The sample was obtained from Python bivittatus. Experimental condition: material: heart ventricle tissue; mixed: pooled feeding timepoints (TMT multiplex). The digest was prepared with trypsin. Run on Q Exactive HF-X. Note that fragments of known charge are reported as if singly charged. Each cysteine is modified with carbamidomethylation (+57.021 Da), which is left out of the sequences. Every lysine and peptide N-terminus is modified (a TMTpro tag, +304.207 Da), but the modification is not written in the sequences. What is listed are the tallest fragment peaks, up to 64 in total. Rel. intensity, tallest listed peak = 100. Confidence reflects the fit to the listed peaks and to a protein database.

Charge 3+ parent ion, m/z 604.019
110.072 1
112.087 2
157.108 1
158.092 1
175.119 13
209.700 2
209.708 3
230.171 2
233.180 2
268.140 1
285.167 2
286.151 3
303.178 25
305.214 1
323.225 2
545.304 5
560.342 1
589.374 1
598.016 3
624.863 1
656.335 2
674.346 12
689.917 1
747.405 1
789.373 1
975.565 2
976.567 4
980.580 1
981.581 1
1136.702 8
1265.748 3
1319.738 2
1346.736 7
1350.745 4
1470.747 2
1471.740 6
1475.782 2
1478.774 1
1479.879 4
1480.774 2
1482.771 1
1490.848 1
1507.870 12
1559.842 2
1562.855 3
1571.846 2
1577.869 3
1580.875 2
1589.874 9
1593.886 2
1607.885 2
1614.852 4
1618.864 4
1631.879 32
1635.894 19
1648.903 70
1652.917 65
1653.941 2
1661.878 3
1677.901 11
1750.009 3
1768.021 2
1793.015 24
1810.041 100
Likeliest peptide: QRKDELEQR
Match confidence: 0.99
Close rivals: none in contention
Modified residues: only the fixed ones | Formula: C64[13C]14H134N20[15N]4O24 | Monoisotopic mass: 1809.0354 Da | Intensity explained: 40% | Bond coverage: 7 of 8 | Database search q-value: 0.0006 | Precursor neutral mass: 1809.035 Da | Order taken from the database: Q1-R2
Fragment annotation:
- 175.12: y1
- 303.18: y2
- 545.30: y4
- 674.35: y5
- 789.37: y6
- 589.37: b2
- 1136.70: b4
- 1265.75: b5
- 689.92: b6 2+
- 1507.87: b7
- 157.11: y1-H2O
- 158.09: y1-NH3
- 285.17: y2-H2O
- 286.15: y2-NH3
- 656.34: y5-H2O
- 560.34: b4-NH3 2+
- 624.86: b5-NH3 2+
- 1490.85: b7-NH3
- 1479.88: a7
- 598.02: prec-H2O 3+
- 1810.04: prec
- 112.09: imm. R-NH3
- 305.21: intact tag